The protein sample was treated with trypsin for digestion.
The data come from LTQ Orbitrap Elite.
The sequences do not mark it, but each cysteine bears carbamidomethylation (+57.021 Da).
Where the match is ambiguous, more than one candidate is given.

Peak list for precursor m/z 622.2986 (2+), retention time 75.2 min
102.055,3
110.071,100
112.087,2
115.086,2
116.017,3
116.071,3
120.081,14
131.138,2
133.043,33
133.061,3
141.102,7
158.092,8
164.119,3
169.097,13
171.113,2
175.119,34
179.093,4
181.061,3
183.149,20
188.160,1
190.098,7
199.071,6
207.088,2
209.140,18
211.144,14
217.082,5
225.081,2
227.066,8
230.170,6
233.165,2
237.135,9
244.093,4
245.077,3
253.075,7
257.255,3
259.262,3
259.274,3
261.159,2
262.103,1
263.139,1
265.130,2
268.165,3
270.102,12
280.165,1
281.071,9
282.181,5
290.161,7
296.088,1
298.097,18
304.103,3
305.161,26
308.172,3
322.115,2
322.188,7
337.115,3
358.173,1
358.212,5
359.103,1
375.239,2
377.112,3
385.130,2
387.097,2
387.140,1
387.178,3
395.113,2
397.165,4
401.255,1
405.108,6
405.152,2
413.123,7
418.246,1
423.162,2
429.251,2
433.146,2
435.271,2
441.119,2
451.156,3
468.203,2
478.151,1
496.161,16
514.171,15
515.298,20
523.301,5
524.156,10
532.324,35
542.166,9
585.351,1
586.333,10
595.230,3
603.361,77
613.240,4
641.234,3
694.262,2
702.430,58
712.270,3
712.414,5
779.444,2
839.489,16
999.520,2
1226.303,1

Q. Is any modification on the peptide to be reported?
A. Negative.

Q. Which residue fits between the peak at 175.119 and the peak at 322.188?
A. The gap comes to 147.069. The residue that fits is phenylalanine (F), residue mass 147.068.

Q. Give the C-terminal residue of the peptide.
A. It is arginine (R).

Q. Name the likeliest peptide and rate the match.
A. EDCHVAPIFR (confidence 99%)

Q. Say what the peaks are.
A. Imm-H (110.071) | y5 (603.361) | y6 (702.430) | y4 (532.324) | y1 (175.119) | Imm-C(cam) (133.043) | y2-NH3 (305.161) | int PI-CO (183.149) | y4-NH3 (515.298) | int CH (298.097) | int HV-CO (209.140) | y7 (839.489) | a4 (514.171) | int PI (211.144) | Imm-F (120.081) | int AP (169.097) | int CH-CO (270.102) | y5-NH3 (586.333) | b4-H2O (524.156) | b4 (542.166) | int HV (237.135) | y1-NH3 (158.092) | b2-H2O (227.066) | int AP-CO (141.102) | int DCH (413.123) | y2 (322.188) | b3 (405.108) | int API (282.181) | int PIF (358.212) | a2 (217.082) | int CHV (397.165) | a5 (613.240) | b6 (712.270) | int VAP (268.165) | int HVA (308.172) | b2 (245.077) | b5 (641.234) | a3 (377.112) | a1 (102.055) | int CHVA (468.203) | Imm-R-NH3 (112.087) | int IF-CO (233.165) | y3 (435.271) | int IF (261.159) | y8 (999.520) | b3-H2O (387.097) | int VA (171.113) | int APIF (429.251) | b6-H2O (694.262) | y3-NH3 (418.246)

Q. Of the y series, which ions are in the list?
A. y1, y2, y3, y4, y5, y6, y7 and y8.

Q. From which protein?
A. P-type domain-containing protein (MGAL_10B015220, A0A8B6D9K2), residues 20 to 29.